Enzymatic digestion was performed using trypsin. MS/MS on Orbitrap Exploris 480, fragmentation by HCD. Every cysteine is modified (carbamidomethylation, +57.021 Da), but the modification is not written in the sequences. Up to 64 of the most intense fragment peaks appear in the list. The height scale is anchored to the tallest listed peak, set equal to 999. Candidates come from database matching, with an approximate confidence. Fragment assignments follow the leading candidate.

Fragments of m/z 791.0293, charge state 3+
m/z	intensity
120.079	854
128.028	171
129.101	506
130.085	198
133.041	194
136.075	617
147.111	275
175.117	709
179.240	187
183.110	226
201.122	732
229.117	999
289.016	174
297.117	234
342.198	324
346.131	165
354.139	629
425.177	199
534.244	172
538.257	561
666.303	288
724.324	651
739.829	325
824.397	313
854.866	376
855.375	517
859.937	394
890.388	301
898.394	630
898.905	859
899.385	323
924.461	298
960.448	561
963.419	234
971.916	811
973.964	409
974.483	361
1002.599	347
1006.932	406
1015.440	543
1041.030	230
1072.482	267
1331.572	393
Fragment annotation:
- y1 +R, 175.117
- y4 +AYE, 538.257
- y6 +AD, 724.324
- y8 +HV, 960.448
- y11 +NQE, 1331.572
- y11²⁺, 666.303
- y12²⁺ +F, 739.829
- y14²⁺ +ET, 854.866
- y15²⁺ +S, 898.394
- y16²⁺ +F, 971.916
- y17²⁺ +S, 1015.440
- b2 +LD, 229.117
- b3 +L, 342.198
- b14²⁺, 824.397
- y9-NH3, 1072.482
- y16-NH3²⁺, 963.419
- y17-NH3²⁺, 1006.932
- a2, 201.122
- F immonium, 120.079
- Y immonium, 136.075
- y14²⁺ M+1, 855.375
ID: LDLSFSETFNQEHVADAYER 0.99
Modifications: none
Chemical formula: C104H151N27O37
Backbone bonds with an ion: 11 of 19
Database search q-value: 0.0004
Observed mass: 2370.066 Da